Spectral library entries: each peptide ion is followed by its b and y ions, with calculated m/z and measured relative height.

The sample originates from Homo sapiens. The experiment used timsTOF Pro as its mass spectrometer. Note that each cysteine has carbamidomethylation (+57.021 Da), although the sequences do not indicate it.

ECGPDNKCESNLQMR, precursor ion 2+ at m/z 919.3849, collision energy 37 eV
290.081;458 (b2)
306.159;1000 (y2)
559.182;627 (b5)
1037.450;746 (y8)
1548.689;356 (y13)

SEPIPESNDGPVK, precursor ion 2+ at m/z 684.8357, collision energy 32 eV
217.082;117 (b2)
314.135;338 (b3)
400.255;201 (y4)
427.219;302 (b4)
515.282;78 (y5)
524.271;145 (b5)
629.325;109 (y6)
653.314;86 (b6)
716.357;175 (y7)
845.400;64 (y8)
942.453;1000 (y9)
1055.537;24 (y10)
1152.589;199 (y11)

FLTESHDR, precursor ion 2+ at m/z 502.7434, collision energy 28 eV
261.160;256 (b2)
290.146;215 (y2)
362.207;282 (b3)
427.205;176 (y3)
491.250;173 (b4)
514.237;394 (y4)
643.279;196 (y5)
715.341;29 (b6)
744.327;1000 (y6)
830.368;96 (b7)
857.411;77 (y7)

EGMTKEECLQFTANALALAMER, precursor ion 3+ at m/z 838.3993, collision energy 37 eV
304.162;137 (y2)
403.173;386 (b7(2+))
419.159;46 (b4)
435.202;249 (y3)
483.189;102 (b8(2+))
494.766;188 (y9(2+))
506.239;604 (y4)
539.731;447 (b9(2+))
547.254;218 (b5)
603.760;518 (b10(2+))
619.323;502 (y5)
676.297;51 (b6)
677.294;259 (b11(2+))
690.360;1000 (y6)
727.818;381 (b12(2+))
763.337;518 (b13(2+))
803.444;604 (y7)
805.340;431 (b7)
820.358;132 (b14(2+))
855.877;609 (b15(2+))
874.482;355 (y8)
912.419;208 (b16(2+))
965.370;228 (b8)
988.524;300 (y9)
1004.479;112 (b18(2+))
1039.998;167 (b19(2+))
1059.562;162 (y10)
1078.454;193 (b9)
1098.543;188 (y19(2+))
1160.609;254 (y11)
1206.513;203 (b10)
1307.678;645 (y12)
1353.581;365 (b11)
1454.629;51 (b12)

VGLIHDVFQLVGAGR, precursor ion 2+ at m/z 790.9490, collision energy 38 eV
360.199;579 (y4)
459.267;605 (y5)
520.324;605 (b5)
635.351;1000 (b6)
946.547;237 (y9)
1061.574;553 (y10)
1122.631;263 (b10)
1198.633;869 (y11)
1221.699;290 (b11)

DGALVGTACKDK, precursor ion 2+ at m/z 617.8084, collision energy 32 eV
244.093;1000 (b3)
621.302;372 (y5)
722.350;617 (y6)
779.372;96 (y7)
878.440;500 (y8)
991.524;500 (y9)
1088.504;575 (b11)

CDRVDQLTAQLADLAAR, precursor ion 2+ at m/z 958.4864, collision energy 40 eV
430.277;267 (y4)
646.261;546 (b5)
928.521;233 (y9)
988.452;1000 (b8)
1270.711;221 (y12)
1371.669;105 (b12)
1486.695;442 (b13)